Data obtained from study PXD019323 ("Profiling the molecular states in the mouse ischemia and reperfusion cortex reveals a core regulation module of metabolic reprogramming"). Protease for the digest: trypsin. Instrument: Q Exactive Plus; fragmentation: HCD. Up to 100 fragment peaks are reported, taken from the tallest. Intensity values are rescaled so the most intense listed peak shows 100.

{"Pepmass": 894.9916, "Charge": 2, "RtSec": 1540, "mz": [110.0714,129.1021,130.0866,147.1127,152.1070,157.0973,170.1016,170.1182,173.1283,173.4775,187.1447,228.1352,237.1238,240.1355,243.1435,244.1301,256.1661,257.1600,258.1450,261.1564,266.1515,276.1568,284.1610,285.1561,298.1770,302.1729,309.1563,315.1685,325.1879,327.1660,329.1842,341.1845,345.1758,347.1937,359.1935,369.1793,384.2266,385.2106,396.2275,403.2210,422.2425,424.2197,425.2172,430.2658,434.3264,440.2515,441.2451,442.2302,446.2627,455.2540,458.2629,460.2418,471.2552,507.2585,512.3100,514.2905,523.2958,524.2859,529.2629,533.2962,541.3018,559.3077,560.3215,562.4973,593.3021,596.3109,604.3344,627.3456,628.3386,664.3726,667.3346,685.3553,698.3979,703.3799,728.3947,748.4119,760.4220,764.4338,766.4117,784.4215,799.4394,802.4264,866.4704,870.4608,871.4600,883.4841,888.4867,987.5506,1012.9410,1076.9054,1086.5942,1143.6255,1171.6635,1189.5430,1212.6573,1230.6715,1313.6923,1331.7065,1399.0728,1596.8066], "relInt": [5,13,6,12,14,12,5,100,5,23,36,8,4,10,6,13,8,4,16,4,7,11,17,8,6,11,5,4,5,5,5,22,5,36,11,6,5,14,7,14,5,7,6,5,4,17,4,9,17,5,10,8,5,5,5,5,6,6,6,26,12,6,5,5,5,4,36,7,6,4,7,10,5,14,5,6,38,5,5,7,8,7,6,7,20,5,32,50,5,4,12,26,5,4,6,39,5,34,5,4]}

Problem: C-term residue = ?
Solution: Lysine, K.

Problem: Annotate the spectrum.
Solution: a2 at 129.1021; y1-NH3 at 130.0866; y1 at 147.1127; b2 at 157.0973; internal-VQ at 228.1352; b3 at 244.1301; internal-GVV at 256.1661; y2-H2O at 258.1450; y2 at 276.1568; internal-SK[hydroxyisobutyryl]-H2O at 284.1610; internal-VQG at 285.1561; internal-SK[hydroxyisobutyryl] at 302.1729; internal-GVAS at 315.1685; y3-H2O at 329.1842; internal-GSK[hydroxyisobutyryl]-H2O at 341.1845; internal-TSGV at 345.1758; y3 at 347.1937; internal-GSK[hydroxyisobutyryl] at 359.1935; internal-GVVQ at 384.2266; internal-SK[hydroxyisobutyryl]T-H2O at 385.2106; internal-SK[hydroxyisobutyryl]T at 403.2210; a4 at 430.2658; b4-H2O at 440.2515; y4 at 446.2627; b4 at 458.2629; internal-GSK[hydroxyisobutyryl]T at 460.2418; y5 at 533.2962; b5-H2O at 541.3018; b5 at 559.3077; y6 at 604.3344; b6-H2O at 628.3386; b7-H2O at 685.3553; b16-H2O++ at 748.4119; y8 at 760.4220; y15-H2O++ at 764.4338; b8-H2O at 784.4215; b8 at 802.4264; y9-H2O at 870.4608; y9-NH3 at 871.4600; b9-H2O at 883.4841; y9 at 888.4867; y10 at 987.5506; b11 at 1086.5942; y12 at 1143.6255; y13-H2O at 1212.6573; y13 at 1230.6715; y14-H2O at 1313.6923; y14 at 1331.7065

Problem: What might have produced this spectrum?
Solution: {"VGSK[hydroxyisobutyryl]TSGVVQGVASVAEK": "90%"}